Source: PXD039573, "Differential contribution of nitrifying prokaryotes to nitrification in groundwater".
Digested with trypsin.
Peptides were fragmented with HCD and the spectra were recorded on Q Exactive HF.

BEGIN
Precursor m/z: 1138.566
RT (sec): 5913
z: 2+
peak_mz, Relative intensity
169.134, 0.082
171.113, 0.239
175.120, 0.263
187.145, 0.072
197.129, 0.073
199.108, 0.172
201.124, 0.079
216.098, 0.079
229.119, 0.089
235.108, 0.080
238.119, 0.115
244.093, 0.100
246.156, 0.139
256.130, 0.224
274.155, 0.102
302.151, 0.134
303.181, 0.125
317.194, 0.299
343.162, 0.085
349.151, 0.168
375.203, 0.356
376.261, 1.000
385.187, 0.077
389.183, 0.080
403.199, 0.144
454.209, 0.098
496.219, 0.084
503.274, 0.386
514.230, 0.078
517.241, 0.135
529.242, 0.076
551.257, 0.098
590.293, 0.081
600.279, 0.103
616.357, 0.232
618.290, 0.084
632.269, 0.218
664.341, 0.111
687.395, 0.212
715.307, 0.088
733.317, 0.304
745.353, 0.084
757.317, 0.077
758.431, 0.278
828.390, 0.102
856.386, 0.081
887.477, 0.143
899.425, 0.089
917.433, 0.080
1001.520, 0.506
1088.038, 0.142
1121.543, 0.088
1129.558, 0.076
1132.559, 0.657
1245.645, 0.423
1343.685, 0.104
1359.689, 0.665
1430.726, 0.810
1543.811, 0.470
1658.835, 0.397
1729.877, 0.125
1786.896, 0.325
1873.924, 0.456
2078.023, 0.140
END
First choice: TPGFSGADLQNLM(ox)NEAAILAAR
Assignment confidence: 90%
Modified residues: oxidation on M13 | Theoretical neutral mass: 2275.1267 Da | Measured neutral mass: 2275.117 Da
Ions assigned: a2 (171.113); y1 (175.120); b2 (199.108); internal DL-CO (201.124); internal SGA (216.098); internal DL (229.119); internal FS (235.108); b3-H2O (238.119); internal NE (244.093); y2 (246.156); b3 (256.130); internal PGF (302.151); y3 (317.194); internal GFSG (349.151); a4 (375.203); b4-H2O (385.187); internal PGFS (389.183); b4 (403.199); internal PGFSGA (517.241); b6-H2O (529.242); a7 (590.293); b7-H2O (600.279); b7 (618.290); b8-H2O (715.307); b8 (733.317); b9-H2O (828.390); y21^2 (1088.038); p-H2O^2 (1129.558); y13 (1430.726); y14 (1543.811); y15 (1658.835); y16 (1729.877); y17 (1786.896); y18 (1873.924); y20 (2078.023)